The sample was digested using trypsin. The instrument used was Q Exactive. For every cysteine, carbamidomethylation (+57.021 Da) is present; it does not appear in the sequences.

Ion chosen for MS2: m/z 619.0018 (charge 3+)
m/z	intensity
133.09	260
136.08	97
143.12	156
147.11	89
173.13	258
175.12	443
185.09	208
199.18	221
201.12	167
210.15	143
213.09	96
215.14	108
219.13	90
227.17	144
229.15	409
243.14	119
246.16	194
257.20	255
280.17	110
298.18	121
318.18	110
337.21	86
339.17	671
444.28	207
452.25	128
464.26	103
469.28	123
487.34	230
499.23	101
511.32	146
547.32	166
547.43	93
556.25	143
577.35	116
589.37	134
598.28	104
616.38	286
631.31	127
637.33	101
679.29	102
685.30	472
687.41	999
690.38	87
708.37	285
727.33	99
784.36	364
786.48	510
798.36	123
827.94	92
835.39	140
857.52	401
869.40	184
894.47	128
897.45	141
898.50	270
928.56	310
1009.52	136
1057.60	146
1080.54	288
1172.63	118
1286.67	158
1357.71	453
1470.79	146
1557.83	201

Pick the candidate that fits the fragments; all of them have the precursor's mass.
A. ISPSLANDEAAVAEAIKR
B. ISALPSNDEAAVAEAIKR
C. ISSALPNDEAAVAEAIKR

Choice A (ISPSLANDEAAVAEAIKR). Matched b and y ions by option: 16 for A, 12 for B and 12 for C.

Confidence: firm, 99%
Peak annotations: y1 = 175.12, y4 = 487.34, y5 = 616.38, y6 = 687.41, y7 = 786.48, y8 = 857.52, y9 = 928.56, y10 = 1057.60, y11 = 1172.63, y12 = 1286.67, y13 = 1357.71, y14 = 1470.79, y15 = 1557.83, y16^2+ = 827.94, b2 = 201.12, b3 = 298.18, b3-H2O = 280.17, a2 = 173.13, internal-PSLAND = 598.28